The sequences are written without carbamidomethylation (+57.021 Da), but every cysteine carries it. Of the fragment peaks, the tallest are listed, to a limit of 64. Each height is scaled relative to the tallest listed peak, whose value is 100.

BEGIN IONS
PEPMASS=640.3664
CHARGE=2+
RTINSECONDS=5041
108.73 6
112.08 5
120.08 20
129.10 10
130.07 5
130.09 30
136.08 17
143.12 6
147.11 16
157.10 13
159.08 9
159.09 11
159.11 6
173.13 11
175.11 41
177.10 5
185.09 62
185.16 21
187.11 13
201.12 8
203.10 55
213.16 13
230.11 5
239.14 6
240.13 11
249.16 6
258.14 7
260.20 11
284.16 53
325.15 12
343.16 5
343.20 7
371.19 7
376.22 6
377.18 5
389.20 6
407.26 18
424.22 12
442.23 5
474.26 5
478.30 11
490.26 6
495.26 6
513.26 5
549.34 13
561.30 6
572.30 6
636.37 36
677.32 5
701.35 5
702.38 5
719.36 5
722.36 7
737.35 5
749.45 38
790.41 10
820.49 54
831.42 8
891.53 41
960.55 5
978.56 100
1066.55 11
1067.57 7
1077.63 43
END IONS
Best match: TTVSAALSAAFLK (confidence 99%)
Molecular formula: C58H98N14O18; Precursor error: -0.1 ppm; Intensity explained: 76%; From protein: Phthiocerol/phthiodiolone dimycocerosyl transferase C-terminal domain-containing protein (AXG93_1080s1000, A0A176W3S9); Residues: 271-283; Protein's organism: Marchantia polymorpha; Precursor neutral mass: 1278.718 Da; Order taken from the database: none
Interpreted peaks: 978.56 = y10 | 185.09 = b2-H2O | 203.10 = b2 | 820.49 = y8 | 284.16 = b3-H2O | 1077.63 = y11 | 891.53 = y9 | 175.11 = a2 | 749.45 = y7 | 636.37 = y6 | 130.09 = y1-NH3 | 120.08 = immonium F | 407.26 = y3 | 147.11 = y1 | 187.11 = int VS | 549.34 = y5 | 260.20 = y2 | 173.13 = int TV-CO | 240.13 = int VSA-H2O | 478.30 = y4 | 129.10 = y1-H2O | 159.08 = int SA | 201.12 = int TV | 371.19 = b4-H2O | 258.14 = int VSA | 343.20 = int SAAL | 389.20 = b4 | 159.11 = int VS-CO | 960.55 = y10-H2O | 230.11 = int SAA | 442.23 = b5-H2O | 513.26 = b6-H2O | 377.18 = int SAAF

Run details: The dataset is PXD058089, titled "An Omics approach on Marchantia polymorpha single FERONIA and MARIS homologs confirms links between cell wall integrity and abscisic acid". Organism of origin: Marchantia polymorpha. Experimental condition: run type: fraction series; material: thallus with rhizoids; pooled conditions: Tak-1, Tak-2, Mpfer-1, Mpmri-1; extract: strong cation exchange fractionation; fraction: SCX fraction 8. The sample was digested using trypsin. The measurements used Q Exactive Plus as the mass spectrometer and HCD for fragmentation.